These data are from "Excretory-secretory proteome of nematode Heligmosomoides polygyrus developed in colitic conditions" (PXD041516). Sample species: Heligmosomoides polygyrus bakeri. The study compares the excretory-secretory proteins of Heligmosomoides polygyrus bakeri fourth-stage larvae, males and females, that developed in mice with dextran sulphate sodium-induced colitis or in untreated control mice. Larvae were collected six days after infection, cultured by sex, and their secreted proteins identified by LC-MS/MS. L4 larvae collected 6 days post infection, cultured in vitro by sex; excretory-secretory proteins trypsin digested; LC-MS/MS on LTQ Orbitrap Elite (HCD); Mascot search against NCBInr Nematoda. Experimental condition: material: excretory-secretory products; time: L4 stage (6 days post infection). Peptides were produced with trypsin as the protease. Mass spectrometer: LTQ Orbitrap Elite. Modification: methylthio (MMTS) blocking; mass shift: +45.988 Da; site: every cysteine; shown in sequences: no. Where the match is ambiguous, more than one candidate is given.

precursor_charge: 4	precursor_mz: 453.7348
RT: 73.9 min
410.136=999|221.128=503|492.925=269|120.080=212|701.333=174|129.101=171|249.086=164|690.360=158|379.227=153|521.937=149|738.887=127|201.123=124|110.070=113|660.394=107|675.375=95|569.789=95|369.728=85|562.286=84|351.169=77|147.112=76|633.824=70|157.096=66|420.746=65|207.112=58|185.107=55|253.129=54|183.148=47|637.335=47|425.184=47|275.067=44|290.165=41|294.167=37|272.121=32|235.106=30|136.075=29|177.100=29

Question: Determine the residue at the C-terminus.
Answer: K = lysine.

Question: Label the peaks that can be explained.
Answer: y1 +K 147.112, y5 701.333, y5^2 351.169, y9^2 569.789, y10^2 +Q 633.824, y11^2 +L 690.360, y12^2 +P 738.887, y12^3 492.925, y13^3 +S 521.937, y1-18 129.101, y5-64 637.335, a2 221.128, int. FS-28 207.112, int. FS 235.106, Imm-H 110.070, Imm-F 120.080, Imm-Y 136.075

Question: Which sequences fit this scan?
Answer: TFSPLQHATKPYM(ox)FK - firm